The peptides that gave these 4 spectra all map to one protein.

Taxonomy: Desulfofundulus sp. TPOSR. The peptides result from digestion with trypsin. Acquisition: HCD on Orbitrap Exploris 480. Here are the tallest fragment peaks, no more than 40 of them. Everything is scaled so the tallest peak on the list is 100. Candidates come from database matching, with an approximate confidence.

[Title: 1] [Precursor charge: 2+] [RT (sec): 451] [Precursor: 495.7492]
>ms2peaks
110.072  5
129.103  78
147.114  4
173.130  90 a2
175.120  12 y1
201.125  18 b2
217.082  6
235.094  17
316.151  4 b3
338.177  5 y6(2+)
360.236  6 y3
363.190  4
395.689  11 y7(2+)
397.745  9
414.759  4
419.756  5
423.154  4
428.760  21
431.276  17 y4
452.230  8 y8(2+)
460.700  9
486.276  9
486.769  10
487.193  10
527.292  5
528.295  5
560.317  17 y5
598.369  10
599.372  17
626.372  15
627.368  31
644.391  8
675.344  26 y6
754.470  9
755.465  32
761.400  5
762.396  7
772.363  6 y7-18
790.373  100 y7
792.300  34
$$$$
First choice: SLDDEAGKR, 99%

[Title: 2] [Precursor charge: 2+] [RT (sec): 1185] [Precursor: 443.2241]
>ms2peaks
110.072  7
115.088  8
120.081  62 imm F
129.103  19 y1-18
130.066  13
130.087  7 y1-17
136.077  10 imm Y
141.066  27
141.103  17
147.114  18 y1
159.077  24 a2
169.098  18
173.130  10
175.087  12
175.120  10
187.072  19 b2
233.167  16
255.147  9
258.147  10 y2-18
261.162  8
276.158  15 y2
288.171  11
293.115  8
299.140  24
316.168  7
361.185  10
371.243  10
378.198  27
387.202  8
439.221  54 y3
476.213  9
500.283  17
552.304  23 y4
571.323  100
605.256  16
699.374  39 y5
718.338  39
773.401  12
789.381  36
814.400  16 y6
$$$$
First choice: ADFIYEK, 99%

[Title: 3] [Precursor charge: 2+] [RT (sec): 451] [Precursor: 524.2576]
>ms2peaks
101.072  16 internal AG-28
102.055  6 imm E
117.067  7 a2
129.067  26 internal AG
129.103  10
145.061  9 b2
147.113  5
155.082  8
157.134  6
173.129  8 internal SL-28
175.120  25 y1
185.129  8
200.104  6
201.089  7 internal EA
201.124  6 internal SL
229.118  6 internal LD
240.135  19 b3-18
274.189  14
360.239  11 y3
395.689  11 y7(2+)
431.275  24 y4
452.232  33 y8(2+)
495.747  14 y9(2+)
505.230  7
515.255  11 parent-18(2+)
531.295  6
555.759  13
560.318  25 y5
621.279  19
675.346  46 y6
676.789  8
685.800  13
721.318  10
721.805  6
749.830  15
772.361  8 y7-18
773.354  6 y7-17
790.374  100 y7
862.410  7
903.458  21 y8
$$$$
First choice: GSLDDEAGKR, 99%

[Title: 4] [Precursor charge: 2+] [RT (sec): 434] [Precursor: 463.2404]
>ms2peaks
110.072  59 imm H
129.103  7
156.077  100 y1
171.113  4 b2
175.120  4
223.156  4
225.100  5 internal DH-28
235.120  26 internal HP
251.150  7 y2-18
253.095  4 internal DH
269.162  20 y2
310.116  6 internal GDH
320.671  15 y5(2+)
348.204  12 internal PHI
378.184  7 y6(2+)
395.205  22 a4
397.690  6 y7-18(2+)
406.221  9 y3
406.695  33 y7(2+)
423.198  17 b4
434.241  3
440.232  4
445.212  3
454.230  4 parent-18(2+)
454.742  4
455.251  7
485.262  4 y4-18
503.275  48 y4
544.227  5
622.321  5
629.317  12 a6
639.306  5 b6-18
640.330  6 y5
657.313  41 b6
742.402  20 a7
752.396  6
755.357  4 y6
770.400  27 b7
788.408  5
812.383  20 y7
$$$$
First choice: IGDHPHIH, 99%

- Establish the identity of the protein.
  Serine/threonine protein kinase (SAMN02745219_01084, A0A1M6E0S9, Desulfofundulus thermosubterraneus).